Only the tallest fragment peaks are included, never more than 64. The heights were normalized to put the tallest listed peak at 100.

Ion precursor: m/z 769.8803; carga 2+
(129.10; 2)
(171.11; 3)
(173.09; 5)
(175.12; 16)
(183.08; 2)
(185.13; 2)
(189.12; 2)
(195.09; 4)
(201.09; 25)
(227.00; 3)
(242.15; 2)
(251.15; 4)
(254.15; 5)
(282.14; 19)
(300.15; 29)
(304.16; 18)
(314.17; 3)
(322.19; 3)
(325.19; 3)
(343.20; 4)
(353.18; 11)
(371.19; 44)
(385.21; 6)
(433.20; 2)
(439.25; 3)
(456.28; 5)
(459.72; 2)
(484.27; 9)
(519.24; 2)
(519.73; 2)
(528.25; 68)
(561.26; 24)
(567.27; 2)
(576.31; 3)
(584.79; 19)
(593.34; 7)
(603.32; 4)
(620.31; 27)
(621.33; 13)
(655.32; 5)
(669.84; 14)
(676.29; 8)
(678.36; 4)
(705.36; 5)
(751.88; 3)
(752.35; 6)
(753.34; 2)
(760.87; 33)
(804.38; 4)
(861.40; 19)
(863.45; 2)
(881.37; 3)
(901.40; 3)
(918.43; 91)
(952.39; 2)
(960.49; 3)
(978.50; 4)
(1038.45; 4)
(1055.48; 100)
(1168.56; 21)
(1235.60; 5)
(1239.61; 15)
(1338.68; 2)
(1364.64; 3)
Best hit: EAVAIHGGKDQEER (confidence 0.99)
Modified residues: none; Elemental formula: C63H103N21O24; Precursor error: -1.6 ppm; Protein match: Probable ATP-dependent RNA helicase DDX41 (DDX41, Q9UJV9); Species: Homo sapiens; Termini: one end was not made by the enzyme; Residues whose order the peaks leave open: none
Interpreted peaks: y9 at 1055.48; y8 at 918.43; y9²⁺ at 528.25; b4 at 371.19; prec-H2O²⁺ at 760.87; b3 at 300.15; y11²⁺ at 620.31; b2 at 201.09; y4 at 561.26; y10 at 1168.56; y10²⁺ at 584.79; y7 at 861.40; b3-H2O at 282.14; y2 at 304.16; y1 at 175.12; y11 at 1239.61; y12²⁺ at 669.84; b6 at 621.33; b4-H2O at 353.18; b5 at 484.27; y5 at 676.29; a6 at 593.34; a5 at 456.28; y13²⁺ at 705.36; b12 at 1235.60; a2 at 173.09; b10 at 978.50; y9-NH3 at 1038.45; a4 at 343.20; b7 at 678.36; b6-H2O at 603.32; y6 at 804.38; int IH at 251.15; int HG at 195.09; b10-H2O at 960.49; int AIH at 322.19; y8-NH3 at 901.40; b13 at 1364.64; int AV at 171.11; y8²⁺ at 459.72; y3 at 433.20; y9-NH3²⁺ at 519.73; int AVA at 242.15; y12 at 1338.68; b2-H2O at 183.08; int AI at 185.13; y9-H2O²⁺ at 519.24

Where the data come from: The specimen is from Homo sapiens. The enzyme used for digestion was trypsin. Tandem mass spectra were obtained on Orbitrap Exploris 480 by means of HCD fragmentation.